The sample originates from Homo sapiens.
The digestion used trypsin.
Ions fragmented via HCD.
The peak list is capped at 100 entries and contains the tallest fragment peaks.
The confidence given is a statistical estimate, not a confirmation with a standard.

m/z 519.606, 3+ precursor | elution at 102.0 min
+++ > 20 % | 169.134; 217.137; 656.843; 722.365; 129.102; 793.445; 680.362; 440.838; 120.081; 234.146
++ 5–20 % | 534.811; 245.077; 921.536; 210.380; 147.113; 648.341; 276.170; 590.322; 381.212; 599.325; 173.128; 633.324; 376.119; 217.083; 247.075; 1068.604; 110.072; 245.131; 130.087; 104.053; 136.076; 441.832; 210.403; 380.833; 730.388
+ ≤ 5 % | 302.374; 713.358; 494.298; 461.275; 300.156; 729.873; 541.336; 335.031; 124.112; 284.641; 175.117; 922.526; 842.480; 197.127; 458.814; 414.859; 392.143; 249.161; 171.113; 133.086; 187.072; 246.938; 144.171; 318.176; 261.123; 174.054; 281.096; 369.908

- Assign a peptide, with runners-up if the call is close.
  LMDEFKIGELFSK
How sure: very high, 99%
Not ruled out: none close

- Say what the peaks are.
  104.053,imm. M
120.081,imm. F
129.102,y1-H2O
130.087,y1-NH3
147.113,y1
171.113,internal IG
187.072,internal GE
217.083,internal DE-CO
217.137,a2
234.146,y2
245.077,internal DE
245.131,b2
247.075,internal MD
276.170,internal FK
300.156,internal IGE
376.119,internal MDE
381.212,y3
392.143,internal DEF
461.275,y8^2+
494.298,y4
534.811,y9^2+
590.322,y10-H2O^2+
599.325,y10^2+
648.341,y11-NH3^2+
656.843,y11^2+
680.362,y6
713.358,y12-H2O^2+
722.365,y12^2+
793.445,y7
921.536,y8
1068.604,y9

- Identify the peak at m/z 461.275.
  The signal at m/z 461.275 corresponds to y8^2+, namely the last 8 residues (KIGELFSK), charge 2+.